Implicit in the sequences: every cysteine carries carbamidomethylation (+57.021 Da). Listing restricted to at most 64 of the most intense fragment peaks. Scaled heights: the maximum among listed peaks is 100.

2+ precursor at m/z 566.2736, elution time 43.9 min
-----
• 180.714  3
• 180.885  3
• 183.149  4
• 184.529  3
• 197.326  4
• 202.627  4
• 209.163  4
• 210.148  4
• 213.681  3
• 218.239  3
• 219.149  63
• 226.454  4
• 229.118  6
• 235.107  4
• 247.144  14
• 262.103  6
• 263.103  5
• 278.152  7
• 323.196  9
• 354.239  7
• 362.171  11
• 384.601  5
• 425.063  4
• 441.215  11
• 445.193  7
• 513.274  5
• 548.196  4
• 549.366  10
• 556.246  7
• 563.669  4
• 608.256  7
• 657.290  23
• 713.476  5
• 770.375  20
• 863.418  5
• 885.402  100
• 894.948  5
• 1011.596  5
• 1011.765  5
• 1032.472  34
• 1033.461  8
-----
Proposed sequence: VFDLTDYMK [almost certain, 99%]
Molecular formula: C52H78N10O16S | Theoretical neutral mass: 1130.5318 Da | Share of listed intensity explained: 70% | Cleavages seen: 7 of 8 | From protein: chitin synthase (CTHT_0030060, G0S3N8) | Residues: 947-955 | Organism: Chaetomium thermophilum | Measured neutral mass: 1130.533 Da | Order taken from the database: M8-K9
Marked peaks:
-----
• 180.714  3 [?]
• 180.885  3 [?]
• 183.149  4 [?]
• 184.529  3 [?]
• 197.326  4 [?]
• 202.627  4 [?]
• 209.163  4 [?]
• 210.148  4 [?]
• 213.681  3 [?]
• 218.239  3 [?]
• 219.149  63 [a2]
• 226.454  4 [?]
• 229.118  6 [internal DL]
• 235.107  4 [internal FD-CO]
• 247.144  14 [b2]
• 262.103  6 [?]
• 263.103  5 [internal FD]
• 278.152  7 [y2]
• 323.196  9 [?]
• 354.239  7 [?]
• 362.171  11 [b3]
• 384.601  5 [?]
• 425.063  4 [?]
• 441.215  11 [y3]
• 445.193  7 [internal DLTD]
• 513.274  5 [?]
• 548.196  4 [?]
• 549.366  10 [?]
• 556.246  7 [y4]
• 563.669  4 [?]
• 608.256  7 [?]
• 657.290  23 [y5]
• 713.476  5 [?]
• 770.375  20 [y6]
• 863.418  5 [?]
• 885.402  100 [y7]
• 894.948  5 [?]
• 1011.596  5 [?]
• 1011.765  5 [?]
• 1032.472  34 [y8]
• 1033.461  8 [?]
-----

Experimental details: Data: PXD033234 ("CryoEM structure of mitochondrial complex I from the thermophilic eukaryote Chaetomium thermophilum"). Biological source: Thermochaetoides thermophila. Proteins were digested with trypsin. The peptide ions were fragmented by HCD; the mass spectrometer was Orbitrap Fusion Lumos.